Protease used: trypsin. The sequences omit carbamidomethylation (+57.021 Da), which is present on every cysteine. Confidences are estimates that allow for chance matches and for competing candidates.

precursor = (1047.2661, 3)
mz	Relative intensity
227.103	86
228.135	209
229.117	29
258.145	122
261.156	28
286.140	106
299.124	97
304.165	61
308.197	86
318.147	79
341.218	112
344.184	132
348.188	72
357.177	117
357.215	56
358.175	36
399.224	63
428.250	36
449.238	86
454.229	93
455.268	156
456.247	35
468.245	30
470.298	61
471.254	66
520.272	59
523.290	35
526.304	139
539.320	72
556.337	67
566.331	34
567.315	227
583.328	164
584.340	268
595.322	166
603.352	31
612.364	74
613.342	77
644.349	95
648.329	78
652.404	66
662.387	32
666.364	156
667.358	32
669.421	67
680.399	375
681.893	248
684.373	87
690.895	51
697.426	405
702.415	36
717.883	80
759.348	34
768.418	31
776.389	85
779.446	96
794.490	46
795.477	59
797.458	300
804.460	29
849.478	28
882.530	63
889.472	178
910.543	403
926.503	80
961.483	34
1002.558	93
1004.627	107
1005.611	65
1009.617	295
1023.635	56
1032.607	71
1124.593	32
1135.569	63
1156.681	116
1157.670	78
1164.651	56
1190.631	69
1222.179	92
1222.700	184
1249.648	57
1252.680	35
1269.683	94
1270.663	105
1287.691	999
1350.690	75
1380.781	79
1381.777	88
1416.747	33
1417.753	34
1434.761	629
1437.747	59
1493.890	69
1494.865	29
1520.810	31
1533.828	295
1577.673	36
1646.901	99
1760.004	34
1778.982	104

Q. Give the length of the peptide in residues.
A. Length: 30 residues.

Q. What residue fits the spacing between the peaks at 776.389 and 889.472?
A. Observed difference: 113.083. Matching residue: leucine or isoleucine (L/I). Residue mass: 113.084.

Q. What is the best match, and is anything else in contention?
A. LNLSGVIPPIFASALLVFPSTILQQATSNK
ID confidence: secure

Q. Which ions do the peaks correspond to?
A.
* 1287.69 = y12
* 1434.76 = y13
* 697.43 = b7
* 680.40 = b7-NH3
* 1533.83 = y14
* 584.34 = b6
* 567.32 = b6-NH3
* 228.14 = b2
* 1222.70 = y23²⁺ iso1
* 889.47 = y8
* 455.27 = internal PPIF
* 526.30 = internal PPIFA
* 258.15 = internal LSG
* 341.22 = b3
* 286.14 = internal PST
* 1270.66 = y12-NH3
* 1646.90 = y15
* 644.35 = y12²⁺
* 1269.68 = y12-H2O
* 1002.56 = y9
* 1222.18 = y23²⁺
* 1381.78 = b14 iso1
* 308.20 = internal IPP
* 449.24 = y4
* 776.39 = y7
* 717.88 = y13²⁺
* 1380.78 = b14
* 648.33 = y6
* 613.34 = internal PPIFAS
* 348.19 = y3
* 1190.63 = y11
* 669.42 = a7
* 556.34 = a6
* 399.22 = internal PSTI
* 520.27 = y5
* 357.22 = internal LSGV
* 1164.65 = y22-H2O²⁺
* 428.25 = b4
* 566.33 = b6-H2O
* 1417.75 = y13-H2O iso1
* 1760.00 = y16
* 1416.75 = y13-H2O
* 468.25 = b5-NH3
* 261.16 = y2

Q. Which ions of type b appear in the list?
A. b2, b3, b4, b6, b7 and b14.

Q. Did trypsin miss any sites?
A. Zero.